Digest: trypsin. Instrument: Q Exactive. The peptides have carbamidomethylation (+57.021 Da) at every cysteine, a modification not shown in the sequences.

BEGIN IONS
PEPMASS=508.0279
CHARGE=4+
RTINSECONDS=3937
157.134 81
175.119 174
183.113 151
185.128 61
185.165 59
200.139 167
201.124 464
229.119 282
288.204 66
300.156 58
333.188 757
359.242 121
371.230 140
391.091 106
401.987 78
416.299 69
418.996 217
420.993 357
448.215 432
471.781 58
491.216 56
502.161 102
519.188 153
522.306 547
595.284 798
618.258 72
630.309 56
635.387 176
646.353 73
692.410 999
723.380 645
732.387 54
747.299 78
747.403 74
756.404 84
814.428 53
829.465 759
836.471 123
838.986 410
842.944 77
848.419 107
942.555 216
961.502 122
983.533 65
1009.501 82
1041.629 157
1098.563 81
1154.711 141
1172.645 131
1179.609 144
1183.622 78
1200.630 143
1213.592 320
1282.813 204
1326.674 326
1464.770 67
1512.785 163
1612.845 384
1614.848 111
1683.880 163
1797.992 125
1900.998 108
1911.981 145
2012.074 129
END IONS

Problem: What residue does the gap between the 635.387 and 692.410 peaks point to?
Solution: The peaks are 57.023 apart, matching glycine (G) with residue mass 57.021.

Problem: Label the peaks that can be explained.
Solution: 175.119 = y1 +R | 288.204 = y2 +L | 359.242 = y3 +A | 522.306 = y4 +Y | 635.387 = y5 +L | 692.410 = y6 +G | 829.465 = y7 +H | 942.555 = y8 +L | 471.781 = y8 2+ | 1041.629 = y9 +V | 1154.711 = y10 +L | 1282.813 = y11 +K | 1900.998 = y16 | 519.188 = b4 | 618.258 = b5 +V | 747.299 = b6 +E | 1200.630 = b10 | 502.161 = b4-NH3 | 1172.645 = a10 | 371.230 = internal-EKL | 391.091 = internal-CDD

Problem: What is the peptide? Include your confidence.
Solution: {"KCDDVEKLVLHGLYALR": "confident"}
Apparently also in the isolation window: IDLATGKIDDFIKFDTGR (4+, m/z 507.02): 229.119 = b2 | 333.188 = y3 | 448.215 = y4 | 595.284 = y5 | 723.380 = y6 | 836.471 = y7 | 983.533 = y8 | 1098.563 = y9 | 1213.592 = y10 | 1326.674 = y11 | 1612.845 = y14 | 1683.880 = y15 | 1911.981 = y17